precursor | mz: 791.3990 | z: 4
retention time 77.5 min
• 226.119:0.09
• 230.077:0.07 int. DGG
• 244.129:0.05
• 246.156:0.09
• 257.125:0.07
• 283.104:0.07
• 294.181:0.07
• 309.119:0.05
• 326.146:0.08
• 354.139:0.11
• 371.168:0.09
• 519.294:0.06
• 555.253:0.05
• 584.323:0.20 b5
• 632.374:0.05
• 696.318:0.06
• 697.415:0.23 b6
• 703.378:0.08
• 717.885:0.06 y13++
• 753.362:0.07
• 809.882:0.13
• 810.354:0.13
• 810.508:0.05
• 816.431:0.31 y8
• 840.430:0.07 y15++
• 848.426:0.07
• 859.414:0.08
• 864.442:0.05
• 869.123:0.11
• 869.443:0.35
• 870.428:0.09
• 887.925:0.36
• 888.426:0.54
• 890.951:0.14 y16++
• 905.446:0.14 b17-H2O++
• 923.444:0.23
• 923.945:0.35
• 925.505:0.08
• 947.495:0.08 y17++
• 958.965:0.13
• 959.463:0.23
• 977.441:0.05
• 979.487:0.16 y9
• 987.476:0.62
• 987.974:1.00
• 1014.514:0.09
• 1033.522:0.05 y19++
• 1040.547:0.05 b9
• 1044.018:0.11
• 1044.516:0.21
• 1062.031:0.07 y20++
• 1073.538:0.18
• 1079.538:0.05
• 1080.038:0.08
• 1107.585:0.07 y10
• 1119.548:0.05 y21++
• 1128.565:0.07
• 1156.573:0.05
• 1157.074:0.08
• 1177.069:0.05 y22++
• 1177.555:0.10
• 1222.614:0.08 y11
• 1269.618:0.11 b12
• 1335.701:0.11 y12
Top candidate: KPLNMILDDGGDLTNMVLDKYPEMAAGIK
Match probability: 99%
Mods: none
Elemental formula: C138H228N34O44S3
Theoretical neutral mass: 3161.5811 Da
Mass error: -4.5 ppm
Matched intensity: 24%
Backbone bonds with an ion: 15 of 28
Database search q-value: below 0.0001
Residues the ladder does not order: K1-M5, G11-D12, N15-M16, P22-K29

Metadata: The biological source of the sample is Maribacter sp. MAR_2009_72. Sample details: strain: MAR_2009_72 (DSM 29384); material: cells; medium: HaHa_100V with 0.3 g/L casamino acids; treatment: galactose; dose: 2 g/L; time: harvest at OD600 0.25. Digestion of the proteins employed trypsin. Acquisition: HCD on Q Exactive HF.